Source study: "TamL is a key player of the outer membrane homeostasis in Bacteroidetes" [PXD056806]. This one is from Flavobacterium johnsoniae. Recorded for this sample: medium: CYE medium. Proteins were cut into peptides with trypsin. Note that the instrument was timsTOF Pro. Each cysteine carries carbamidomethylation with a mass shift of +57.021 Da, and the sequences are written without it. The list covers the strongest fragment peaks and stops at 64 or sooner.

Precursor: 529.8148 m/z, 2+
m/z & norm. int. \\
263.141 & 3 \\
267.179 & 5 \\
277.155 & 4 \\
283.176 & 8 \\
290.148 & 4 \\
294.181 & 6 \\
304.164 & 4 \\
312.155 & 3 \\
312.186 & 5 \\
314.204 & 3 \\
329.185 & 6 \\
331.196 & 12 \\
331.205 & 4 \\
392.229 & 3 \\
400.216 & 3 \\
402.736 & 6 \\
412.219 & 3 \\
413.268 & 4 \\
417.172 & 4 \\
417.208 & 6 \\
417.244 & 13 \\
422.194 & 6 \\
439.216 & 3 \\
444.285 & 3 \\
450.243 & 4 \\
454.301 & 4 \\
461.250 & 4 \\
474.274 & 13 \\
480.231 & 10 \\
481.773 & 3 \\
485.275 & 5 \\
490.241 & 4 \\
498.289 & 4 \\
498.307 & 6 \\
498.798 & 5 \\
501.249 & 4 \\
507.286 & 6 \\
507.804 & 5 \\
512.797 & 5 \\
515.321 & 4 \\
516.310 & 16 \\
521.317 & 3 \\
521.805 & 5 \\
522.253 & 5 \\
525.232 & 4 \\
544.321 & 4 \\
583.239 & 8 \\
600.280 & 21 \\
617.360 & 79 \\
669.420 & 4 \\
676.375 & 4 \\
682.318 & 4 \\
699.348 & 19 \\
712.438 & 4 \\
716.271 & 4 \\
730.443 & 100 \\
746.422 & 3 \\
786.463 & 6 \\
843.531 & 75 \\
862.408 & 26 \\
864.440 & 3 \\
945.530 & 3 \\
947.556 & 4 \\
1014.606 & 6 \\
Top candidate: NTLLTVLER - 99%
PTMs: none | Theoretical neutral mass: 1057.6132 Da | Share of listed intensity explained: 51% | Backbone bonds with an ion: 6 of 8 | Source protein: DUF3754 domain-containing protein (SAMN05444388_10171, A0A1M5FRW7) | Species: Flavobacterium johnsoniae | Measured neutral mass: 1057.615 Da | Residues whose order the peaks leave open: N1-T2, E8-R9
Peak assignments:
730.44  y6
617.36  y5
843.53  y7
516.31  y4
417.24  y3
498.31  y4-H2O
329.19  b3
304.16  y2
712.44  y6-H2O
413.27  y7-H2O^2
312.16  b3-NH3
314.20  int LTV
400.22  y3-NH3